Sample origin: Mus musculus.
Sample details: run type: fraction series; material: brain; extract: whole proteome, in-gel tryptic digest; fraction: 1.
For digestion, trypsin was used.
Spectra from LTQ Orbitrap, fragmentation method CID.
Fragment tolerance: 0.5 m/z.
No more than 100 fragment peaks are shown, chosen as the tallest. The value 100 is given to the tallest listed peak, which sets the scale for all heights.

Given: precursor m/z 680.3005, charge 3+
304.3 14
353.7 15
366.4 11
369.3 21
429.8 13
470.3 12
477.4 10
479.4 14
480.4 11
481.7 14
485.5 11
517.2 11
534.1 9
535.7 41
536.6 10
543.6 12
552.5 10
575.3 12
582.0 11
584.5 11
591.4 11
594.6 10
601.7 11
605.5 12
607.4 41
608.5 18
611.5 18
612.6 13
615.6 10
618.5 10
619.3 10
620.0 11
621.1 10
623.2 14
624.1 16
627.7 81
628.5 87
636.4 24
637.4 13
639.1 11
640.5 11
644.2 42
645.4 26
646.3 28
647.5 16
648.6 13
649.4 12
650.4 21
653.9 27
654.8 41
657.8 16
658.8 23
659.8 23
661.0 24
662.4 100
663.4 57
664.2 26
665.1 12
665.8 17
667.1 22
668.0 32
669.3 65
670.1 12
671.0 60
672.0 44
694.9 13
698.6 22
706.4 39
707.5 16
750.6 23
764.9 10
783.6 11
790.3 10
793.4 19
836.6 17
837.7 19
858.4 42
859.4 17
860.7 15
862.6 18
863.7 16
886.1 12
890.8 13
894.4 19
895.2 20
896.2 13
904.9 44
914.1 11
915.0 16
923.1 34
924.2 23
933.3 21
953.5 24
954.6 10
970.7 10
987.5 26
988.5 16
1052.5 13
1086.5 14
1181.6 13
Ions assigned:
- 369.3: y3 +HGR
- 611.5: y5 +NQ
- 698.6: y6 +S
- 858.4: y7 +C[Carbamidomethyl]
- 987.5: y8 +E
- 1086.5: y9 +V
- 624.1: y10++ +C[Carbamidomethyl]
- 837.7: y14++
- 894.4: y15++ +N
- 923.1: y16++ +G
- 607.4: b5
- 304.3: b5++
- 706.4: b6 +V
- 353.7: b6++
- 793.4: b7 +S
- 953.5: b8 +C[Carbamidomethyl]
- 477.4: b8++
- 1052.5: b9 +V
- 1181.6: b10 +E
- 591.4: b10++
- 662.4: b11-H2O++
- 479.4: b4 or y4-H2O
- 608.5: b5 iso1
- 707.5: b6 iso1
- 859.4: y7 iso1
- 954.6: b8 iso1
- 988.5: y8 iso1
Putative IDs:
- H[Carbamidomethyl]GNIQVSC[Carbamidomethyl]VEC[Carbamidomethyl]SNQHGR: low
- [Carbamidomethyl]-HGNIQVSC[Carbamidomethyl]VEC[Carbamidomethyl]SNQHGR: very low
Same sequence; the site is what is uncertain.
Neutral mass: 2037.880 Da